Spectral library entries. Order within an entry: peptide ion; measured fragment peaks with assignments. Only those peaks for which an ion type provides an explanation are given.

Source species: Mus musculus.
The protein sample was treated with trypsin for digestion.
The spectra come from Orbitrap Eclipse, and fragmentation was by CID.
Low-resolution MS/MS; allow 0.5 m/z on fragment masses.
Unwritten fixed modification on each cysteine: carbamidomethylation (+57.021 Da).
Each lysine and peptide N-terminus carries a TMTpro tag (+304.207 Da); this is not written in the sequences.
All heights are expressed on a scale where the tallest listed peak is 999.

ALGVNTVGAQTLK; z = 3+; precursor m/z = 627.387
```text
Mz = 430.96 y = 101 annotation = b6++
Mz = 451.32 y = 999 annotation = y1
Mz = 452.35 y = 199 annotation = y1 isotope
Mz = 471.40 y = 236 annotation = b7-H2O++ or b2-H2O
Mz = 480.48 y = 245 annotation = b7++
Mz = 508.82 y = 264 annotation = b8++
Mz = 544.39 y = 277 annotation = b9++
Mz = 564.55 y = 525 annotation = y2
Mz = 645.28 y = 28 annotation = b4
Mz = 647.42 y = 23 annotation = y3-H2O
Mz = 650.02 y = 312 annotation = b11-H2O++
Mz = 658.68 y = 568 annotation = b11++
Mz = 665.41 y = 207 annotation = y3
Mz = 666.57 y = 48 annotation = y3 isotope
Mz = 706.25 y = 673 annotation = b12-H2O++
Mz = 715.53 y = 428 annotation = b12++
Mz = 759.32 y = 29 annotation = b5
Mz = 775.35 y = 82 annotation = y4-H2O
Mz = 793.32 y = 71 annotation = y4
Mz = 794.17 y = 22 annotation = y4 isotope
Mz = 860.46 y = 24 annotation = b6
Mz = 903.50 y = 83 annotation = y6-H2O
Mz = 904.42 y = 21 annotation = y6-H2O isotope
Mz = 921.50 y = 62 annotation = y6
Mz = 922.34 y = 39 annotation = y6 isotope
Mz = 959.41 y = 122 annotation = b7
Mz = 960.57 y = 30 annotation = b7 isotope
Mz = 1016.55 y = 60 annotation = b8
Mz = 1087.71 y = 82 annotation = b9
Mz = 1088.72 y = 19 annotation = b9 isotope
```
How sure: 99%

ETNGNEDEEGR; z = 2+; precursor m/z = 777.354
```text
Mz = 232.24 y = 87 annotation = y2
Mz = 361.35 y = 55 annotation = y3
Mz = 434.31 y = 238 annotation = b1
Mz = 490.28 y = 772 annotation = y4
Mz = 491.34 y = 60 annotation = y4 isotope
Mz = 605.42 y = 141 annotation = y5
Mz = 649.27 y = 102 annotation = b3
Mz = 717.35 y = 44 annotation = y6-NH3
Mz = 734.26 y = 35 annotation = y6
Mz = 848.42 y = 70 annotation = y7
Mz = 905.40 y = 53 annotation = y8
Mz = 931.57 y = 26 annotation = b6-H2O
Mz = 1019.35 y = 40 annotation = y9
Mz = 1064.47 y = 999 annotation = b7
Mz = 1120.57 y = 427 annotation = y10
Mz = 1121.42 y = 66 annotation = y10 isotope
Mz = 1176.66 y = 25 annotation = b8-NH3
Mz = 1193.48 y = 392 annotation = b8
Mz = 1322.63 y = 539 annotation = b9
Mz = 1379.69 y = 229 annotation = b10
Mz = 1380.60 y = 143 annotation = b10 isotope
```
How sure: 99%

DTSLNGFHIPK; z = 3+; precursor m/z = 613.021
```text
Mz = 399.78 y = 25 annotation = y4++
Mz = 446.93 y = 28 annotation = b6++
Mz = 451.43 y = 42 annotation = y1
Mz = 548.47 y = 973 annotation = y2
Mz = 579.75 y = 28 annotation = b8-H2O++
Mz = 588.88 y = 999 annotation = b8++
Mz = 590.31 y = 32 annotation = b3-H2O
Mz = 636.52 y = 34 annotation = b9-H2O++
Mz = 645.40 y = 670 annotation = b9++
Mz = 661.44 y = 80 annotation = y3
Mz = 892.50 y = 25 annotation = b6
Mz = 1039.55 y = 126 annotation = b7
Mz = 1040.64 y = 37 annotation = b7 isotope
```
How sure: 99%

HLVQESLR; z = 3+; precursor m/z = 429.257
```text
Mz = 175.10 y = 25 annotation = y1
Mz = 221.74 y = 77 annotation = b1++
Mz = 278.24 y = 493 annotation = b2++
Mz = 307.84 y = 104 annotation = y5-H2O++
Mz = 316.84 y = 46 annotation = y5++
Mz = 327.71 y = 373 annotation = b3++
Mz = 366.24 y = 77 annotation = y6++
Mz = 375.32 y = 97 annotation = y3
Mz = 391.81 y = 196 annotation = b4++
Mz = 422.72 y = 21 annotation = y7++
Mz = 423.57 y = 140 annotation = p-H2O+++
Mz = 442.38 y = 577 annotation = b1
Mz = 456.25 y = 71 annotation = b5++
Mz = 504.27 y = 203 annotation = y4
Mz = 505.42 y = 38 annotation = y4 isotope
Mz = 555.28 y = 299 annotation = b2
Mz = 556.54 y = 29 annotation = b7++
Mz = 632.51 y = 999 annotation = y5
Mz = 654.36 y = 88 annotation = b3
Mz = 655.40 y = 20 annotation = b3 isotope
Mz = 731.27 y = 137 annotation = y6
Mz = 732.37 y = 42 annotation = y6 isotope
```
How sure: 99%

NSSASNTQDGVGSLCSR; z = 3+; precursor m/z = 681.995
```text
Mz = 535.25 y = 275 annotation = y4
Mz = 547.66 y = 276 annotation = b8++
Mz = 605.35 y = 153 annotation = b9++
Mz = 622.12 y = 209 annotation = y5
Mz = 623.15 y = 66 annotation = y5 isotope
Mz = 633.92 y = 600 annotation = b10++
Mz = 661.28 y = 999 annotation = y6-H2O
Mz = 662.33 y = 219 annotation = y6-H2O isotope
Mz = 664.17 y = 329 annotation = b4
Mz = 726.43 y = 105 annotation = y14++
Mz = 746.40 y = 439 annotation = b13-H2O++
Mz = 751.12 y = 77 annotation = b5
Mz = 755.38 y = 225 annotation = b13++
Mz = 778.21 y = 105 annotation = y7
Mz = 803.06 y = 379 annotation = b14-H2O++
Mz = 811.86 y = 78 annotation = b14++
Mz = 835.37 y = 203 annotation = y8
Mz = 865.43 y = 195 annotation = b6
Mz = 891.92 y = 68 annotation = b15++
Mz = 950.35 y = 97 annotation = y9
Mz = 1078.59 y = 167 annotation = y10
Mz = 1209.58 y = 69 annotation = b9
Mz = 1363.44 y = 62 annotation = y13-NH3
```
How sure: 99%